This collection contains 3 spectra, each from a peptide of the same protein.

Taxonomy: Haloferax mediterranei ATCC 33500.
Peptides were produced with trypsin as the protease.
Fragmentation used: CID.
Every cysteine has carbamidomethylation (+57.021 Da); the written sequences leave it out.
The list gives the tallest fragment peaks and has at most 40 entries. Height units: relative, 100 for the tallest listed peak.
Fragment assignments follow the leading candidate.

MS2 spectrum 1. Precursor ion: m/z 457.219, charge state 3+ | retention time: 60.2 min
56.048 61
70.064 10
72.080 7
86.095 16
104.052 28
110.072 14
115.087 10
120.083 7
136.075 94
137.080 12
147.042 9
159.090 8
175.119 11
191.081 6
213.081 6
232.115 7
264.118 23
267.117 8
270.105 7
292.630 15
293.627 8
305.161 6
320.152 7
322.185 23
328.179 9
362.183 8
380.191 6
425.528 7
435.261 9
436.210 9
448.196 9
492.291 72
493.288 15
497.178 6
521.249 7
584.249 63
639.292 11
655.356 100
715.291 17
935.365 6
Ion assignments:
- y1 +R, 175.119
- y2 +F, 322.185
- y4 +GI, 492.291
- y5 +Y, 655.356
- y5^2+, 328.179
- b3 +HIE, 380.191
- b4^2+ +M(+15.99), 264.118
- b5 +G, 584.249
- b5^2+, 292.630
- b6 +M, 715.291
- b8 +YG, 935.365
- y2-NH3, 305.161
- b3-H2O, 362.183
- imm. L/I, 86.095
- imm. M, 104.052
- imm. H, 110.072
- imm. F, 120.083
- imm. Y, 136.075
- imm. Y iso1, 137.080
Peptide: HIEM(+15.99)GMYGIFR
P(correct): 99%
Also possible: none

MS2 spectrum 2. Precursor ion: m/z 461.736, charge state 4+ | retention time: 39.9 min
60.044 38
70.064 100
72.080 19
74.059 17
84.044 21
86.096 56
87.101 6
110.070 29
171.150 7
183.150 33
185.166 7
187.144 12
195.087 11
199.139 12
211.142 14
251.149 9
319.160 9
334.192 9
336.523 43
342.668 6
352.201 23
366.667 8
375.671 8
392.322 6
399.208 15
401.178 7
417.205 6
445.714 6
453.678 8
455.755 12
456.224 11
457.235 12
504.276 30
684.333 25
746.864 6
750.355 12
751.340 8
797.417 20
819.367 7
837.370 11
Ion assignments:
- y1^2+ +K, 74.059
- y3 +GD, 319.160
- y4 +H, 456.224
- y6 +VE, 684.333
- y6^2+, 342.668
- y7 +I, 797.417
- y7^2+, 399.208
- y8^2+ +I, 455.755
- y9^2+ +P, 504.276
- y9^3+, 336.523
- y14^2+, 746.864
- b3 +TLH, 352.201
- b7, 750.355
- b7^2+, 375.671
- b8 +S, 837.370
- b3-H2O, 334.192
- b7-H2O^2+, 366.667
- b8-H2O, 819.367
- a2, 187.144
- prec-H2O^4+, 457.235
- internal PI-CO, 183.150
- internal HG, 195.087
- internal PI, 211.142
- internal LH, 251.149
- imm. S, 60.044
- imm. P, 70.064
- imm. V, 72.080
- imm. E-H2O, 84.044
- imm. L/I, 86.096
- imm. H, 110.070
- imm. L/I iso1, 87.101
Peptide: TLHPEDGSPIIVEHGDK
P(correct): 99%
Also possible: none

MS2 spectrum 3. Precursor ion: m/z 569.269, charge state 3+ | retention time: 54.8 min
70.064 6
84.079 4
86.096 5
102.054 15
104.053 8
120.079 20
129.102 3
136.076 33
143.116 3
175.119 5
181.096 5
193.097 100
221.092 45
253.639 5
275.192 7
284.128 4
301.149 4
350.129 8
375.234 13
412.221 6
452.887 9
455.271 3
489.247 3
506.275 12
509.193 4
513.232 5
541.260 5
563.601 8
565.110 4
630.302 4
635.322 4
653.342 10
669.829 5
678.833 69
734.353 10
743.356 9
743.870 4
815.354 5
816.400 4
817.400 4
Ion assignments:
- y1 +R, 175.119
- y3 +TV, 375.234
- y4 +M, 506.275
- y4^2+, 253.639
- y5 +F, 653.342
- y6 +Y, 816.400
- y10^2+, 630.302
- y11^2+ +P, 678.833
- y11^3+, 452.887
- y12^2+ +E, 743.356
- b2 +GY, 221.092
- b3 +E, 350.129
- y4-NH3, 489.247
- y5-H2O, 635.322
- y11-H2O^2+, 669.829
- y12-H2O^2+, 734.353
- a2, 193.097
- internal PADK, 412.221
- internal PADKE, 541.260
- imm. P, 70.064
- imm. K-NH3, 84.079
- imm. E, 102.054
- imm. M, 104.053
- imm. F, 120.079
- imm. Y, 136.076
- y6 iso1, 817.400
Peptide: GYEPADKEYFMTVR
P(correct): 99%
Also possible: none

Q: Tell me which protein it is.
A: Membrane protein (aniA, I3R6M2).

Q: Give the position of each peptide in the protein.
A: HIEMGMYGIFR (194-204), GYEPADKEYFMTVR (209-222), TLHPEDGSPIIVEHGDK (259-275).

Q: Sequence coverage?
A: The protein has 386 residues and they cover 42 of them (11%).